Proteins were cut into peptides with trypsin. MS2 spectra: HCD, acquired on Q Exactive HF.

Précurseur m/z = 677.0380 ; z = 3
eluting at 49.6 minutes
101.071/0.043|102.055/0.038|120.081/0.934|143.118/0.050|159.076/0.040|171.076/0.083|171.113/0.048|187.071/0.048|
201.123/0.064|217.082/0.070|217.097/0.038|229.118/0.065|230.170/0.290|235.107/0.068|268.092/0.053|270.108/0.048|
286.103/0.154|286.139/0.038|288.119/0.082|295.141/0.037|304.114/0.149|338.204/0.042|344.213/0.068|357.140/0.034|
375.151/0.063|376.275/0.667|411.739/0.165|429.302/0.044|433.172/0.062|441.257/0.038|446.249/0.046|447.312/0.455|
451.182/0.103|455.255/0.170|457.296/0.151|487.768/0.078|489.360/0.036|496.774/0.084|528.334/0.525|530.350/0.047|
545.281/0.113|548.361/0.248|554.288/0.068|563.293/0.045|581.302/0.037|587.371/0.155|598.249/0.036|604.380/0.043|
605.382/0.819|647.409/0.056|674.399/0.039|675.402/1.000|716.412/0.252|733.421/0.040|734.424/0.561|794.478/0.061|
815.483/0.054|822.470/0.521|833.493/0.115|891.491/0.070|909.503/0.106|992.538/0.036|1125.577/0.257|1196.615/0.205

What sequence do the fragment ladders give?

The precursor at m/z 677.0380, charge 3+, has a neutral mass of 2028.092 Da.

Beginning at water plus a proton (19.018), read the y ions from the C-terminus:
y1 376.275: +357.257 = K(+229.16)
y2 447.312: +71.037 = A
y3 548.361: +101.049 = T
y4 605.382: +57.021 = G
y5 734.424: +129.042 = E
y6 833.493: +99.069 = V
Interval from the last y ion to the full peptide (MH+): 1195.61 = a gap, left open

b fragments, read from the N-terminus, starting with one proton (1.007):
b1 344.213: +343.206 = N with the terminal +229.16
b2 457.296: +113.083 = L/I
b3 528.334: +71.038 = A
b4 675.402: +147.068 = F
b5 822.470: +147.068 = F
b6 909.503: +87.033 = S
b8 1125.577: +216.074 = a gap that fits D + T, or E + S (order open)
b9 1196.615: +71.038 = A

Sequence with mass gaps: (+229.16)-NLAFFS[216.074 Da]AVEGTAK(+229.16). L = Leu or Ile.

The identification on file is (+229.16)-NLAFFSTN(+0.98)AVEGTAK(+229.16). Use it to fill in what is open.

TN(+0.98) accounts for the 216.074 gap (calc. 216.075).
Total: 2028.093 Da calculated, 2028.092 Da from the precursor.

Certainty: near certain, 99%
Fragment annotation: 102.055 = immonium E, 120.081 = immonium F, 143.118 = internal AV-CO, 159.076 = internal GT, 171.113 = internal AV, 187.071 = internal N(+0.98)A, 201.123 = internal VE-CO, 217.082 = internal TN(+0.98), 217.097 = internal FS-H2O, 229.118 = internal VE, 230.170 = tag ion, 235.107 = internal FS, 270.108 = internal TN(+0.98)A-H2O, 286.103 = internal STN(+0.98)-H2O, 286.139 = internal N(+0.98)AV, 288.119 = internal TN(+0.98)A, 295.141 = internal FF, 304.114 = internal STN(+0.98), 344.213 = b1, 375.151 = internal STN(+0.98)A, 376.275 = y1, 429.302 = a2, 447.312 = y2, 451.182 = internal FSTN(+0.98), 457.296 = b2, 528.334 = b3, 530.350 = y3-H2O, 548.361 = y3, 587.371 = y4-H2O, 605.382 = y4, 647.409 = a4, 675.402 = b4, 716.412 = y5-H2O, 734.424 = y5, 794.478 = a5, 815.483 = y6-H2O, 822.470 = b5, 833.493 = y6, 891.491 = b6-H2O, 909.503 = b6, 992.538 = b7-H2O, 1125.577 = b8, 1196.615 = b9